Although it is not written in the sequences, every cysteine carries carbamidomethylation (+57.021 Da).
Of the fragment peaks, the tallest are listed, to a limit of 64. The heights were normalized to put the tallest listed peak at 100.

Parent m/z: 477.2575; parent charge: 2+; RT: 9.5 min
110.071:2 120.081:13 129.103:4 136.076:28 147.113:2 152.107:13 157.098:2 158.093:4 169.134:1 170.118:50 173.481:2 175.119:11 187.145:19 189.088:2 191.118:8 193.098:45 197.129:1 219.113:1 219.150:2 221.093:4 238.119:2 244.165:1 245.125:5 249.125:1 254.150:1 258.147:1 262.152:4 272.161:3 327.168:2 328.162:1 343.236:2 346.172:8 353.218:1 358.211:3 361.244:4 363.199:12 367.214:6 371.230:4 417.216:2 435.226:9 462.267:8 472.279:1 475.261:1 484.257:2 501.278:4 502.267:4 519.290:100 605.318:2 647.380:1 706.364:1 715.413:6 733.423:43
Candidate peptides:
- GYK[hydroxyisobutyryl]GVTSR	90%
Mods: hydroxyisobutyrylation on K3
Elemental formula: C41H68N12O14
Calculated monoisotopic mass: 952.4978 Da
Precursor mass error: +2.8 ppm
Intensity explained: 71%
Protein match: Large ribosomal subunit protein uL3 (Rpl3, P27659)
Observed mass: 952.500 Da
Residues whose order the peaks leave open: G1-Y2
Matched peaks: y1 = 175.119, y2 = 262.152, y3 = 363.199, y4 = 462.267, y5 = 519.290, y6 = 733.423, y6²⁺ = 367.214, b2 = 221.093, b3 = 435.226, y1-NH3 = 158.093, y2-NH3 = 245.125, y3-NH3 = 346.172, y5-H2O = 501.278, y5-NH3 = 502.267, y6-H2O = 715.413, y6-H2O²⁺ = 358.211, b3-H2O = 417.216, a2 = 193.098, internal-GV-CO = 129.103, internal-GV = 157.098, internal-TS = 189.088, internal-K[hydroxyisobutyryl]G-CO = 244.165, internal-GVT = 258.147, internal-K[hydroxyisobutyryl]G = 272.161, internal-K[hydroxyisobutyryl]GV = 371.230, internal-K[hydroxyisobutyryl]GVT = 472.279, imm. Y = 136.076

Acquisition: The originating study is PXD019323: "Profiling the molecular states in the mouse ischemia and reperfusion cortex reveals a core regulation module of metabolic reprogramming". In terms of species, the sample is from Mus musculus. Protein cleavage by trypsin. Spectra were recorded on Q Exactive Plus using HCD fragmentation.